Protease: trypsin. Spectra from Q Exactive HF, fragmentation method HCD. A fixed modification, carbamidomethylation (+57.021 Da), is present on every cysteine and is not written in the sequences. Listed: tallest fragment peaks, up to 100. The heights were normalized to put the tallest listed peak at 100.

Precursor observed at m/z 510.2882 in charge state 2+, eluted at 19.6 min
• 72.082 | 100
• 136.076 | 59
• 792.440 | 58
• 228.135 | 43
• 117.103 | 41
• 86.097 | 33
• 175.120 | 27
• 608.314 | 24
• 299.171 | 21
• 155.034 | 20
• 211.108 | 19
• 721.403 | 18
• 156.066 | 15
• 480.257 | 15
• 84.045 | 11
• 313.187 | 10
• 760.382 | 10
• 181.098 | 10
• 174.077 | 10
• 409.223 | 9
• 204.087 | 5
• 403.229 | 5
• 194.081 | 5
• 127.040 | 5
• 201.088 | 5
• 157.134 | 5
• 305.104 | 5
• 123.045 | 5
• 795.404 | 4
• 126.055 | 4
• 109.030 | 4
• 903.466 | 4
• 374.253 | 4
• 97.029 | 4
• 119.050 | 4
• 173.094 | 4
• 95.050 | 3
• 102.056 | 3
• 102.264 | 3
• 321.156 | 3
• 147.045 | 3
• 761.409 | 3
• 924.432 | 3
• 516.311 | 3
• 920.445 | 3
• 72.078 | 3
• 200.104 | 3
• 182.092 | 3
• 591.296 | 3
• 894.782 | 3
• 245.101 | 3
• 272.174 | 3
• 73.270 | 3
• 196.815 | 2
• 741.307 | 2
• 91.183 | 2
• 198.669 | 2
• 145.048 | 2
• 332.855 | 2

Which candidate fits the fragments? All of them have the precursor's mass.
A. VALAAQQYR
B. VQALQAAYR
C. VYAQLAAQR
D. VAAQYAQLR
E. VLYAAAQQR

Result: B, VQALQAAYR.

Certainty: 99%
Fragment annotation:
72.082,imm V
84.045,imm Q-NH3
86.097,imm L/I
136.076,imm Y
175.120,y1
200.104,internal-QA
211.108,b2-NH3
228.135,b2
299.171,b3
313.187,internal-QAL
321.156,y2-NH3
409.223,y3
480.257,y4
591.296,y5-NH3
608.314,y5
721.403,y6
792.440,y7
903.466,y8-NH3